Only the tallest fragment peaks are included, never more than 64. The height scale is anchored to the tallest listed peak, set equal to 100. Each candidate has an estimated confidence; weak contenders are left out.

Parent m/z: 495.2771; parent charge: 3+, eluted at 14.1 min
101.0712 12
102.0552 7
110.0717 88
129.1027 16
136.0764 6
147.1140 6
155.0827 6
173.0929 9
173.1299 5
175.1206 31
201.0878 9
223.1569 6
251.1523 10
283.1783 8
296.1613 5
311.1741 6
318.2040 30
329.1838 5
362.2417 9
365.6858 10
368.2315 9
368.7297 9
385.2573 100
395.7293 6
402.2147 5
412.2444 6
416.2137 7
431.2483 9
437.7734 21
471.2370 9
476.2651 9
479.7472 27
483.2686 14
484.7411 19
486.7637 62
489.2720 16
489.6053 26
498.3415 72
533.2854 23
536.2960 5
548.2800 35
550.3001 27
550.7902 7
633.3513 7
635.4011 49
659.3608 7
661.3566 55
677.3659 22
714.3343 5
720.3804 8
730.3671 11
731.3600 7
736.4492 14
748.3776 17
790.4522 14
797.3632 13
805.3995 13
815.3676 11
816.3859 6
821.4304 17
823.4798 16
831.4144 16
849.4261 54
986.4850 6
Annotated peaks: {"y1+": 175.1206, "y3+": 385.2573, "y4+": 498.3415, "y5+": 635.4011, "y5++": 318.2040, "y6+": 736.4492, "y6++": 368.7297, "y7+": 823.4798, "y7++": 412.2444, "b4+": 476.2651, "b5+": 533.2854, "b7+": 748.3776, "b8+": 849.4261, "b9+": 986.4850, "y3-NH3+": 368.2315, "b3-NH3+": 402.2147, "b7-H2O+": 730.3671, "b7-H2O++": 365.6858, "b8-H2O+": 831.4144, "b8-H2O++": 416.2137, "b9-H2O++": 484.7411, "a7+": 720.3804, "a8+": 821.4304, "prec-H2O+++": 489.2720, "prec-NH3+++": 489.6053, "int(HL-CO)": 223.1569, "int(HL)": 251.1523, "Imm-Q": 101.0712, "Imm-H": 110.0717, "Imm-Y": 136.0764}
Assignment: RVYGGQSTHLPLR (99%)
Modified residues: none
Elemental formula: C65H106N22O18
Calculated mass: 1482.8055 Da
Precursor error: +2.6 ppm
Measured neutral mass: 1482.809 Da
Order not fixed by the main ion series: R1-G4, P11-L12

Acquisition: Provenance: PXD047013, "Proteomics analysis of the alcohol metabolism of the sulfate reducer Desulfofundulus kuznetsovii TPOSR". Sample species: Desulfofundulus sp. TPOSR. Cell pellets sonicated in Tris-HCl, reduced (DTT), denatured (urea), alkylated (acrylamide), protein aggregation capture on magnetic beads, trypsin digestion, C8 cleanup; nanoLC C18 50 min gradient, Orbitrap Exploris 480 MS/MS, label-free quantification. The sample: strain: TPOSR (DSM 110707); genome: GCF_011393055.1; material: cells; treatment: lactate (20 mM) as electron donor; time: mid-exponential phase. Cleaved with trypsin. The instrument was Orbitrap Exploris 480, and the fragmentation method was HCD.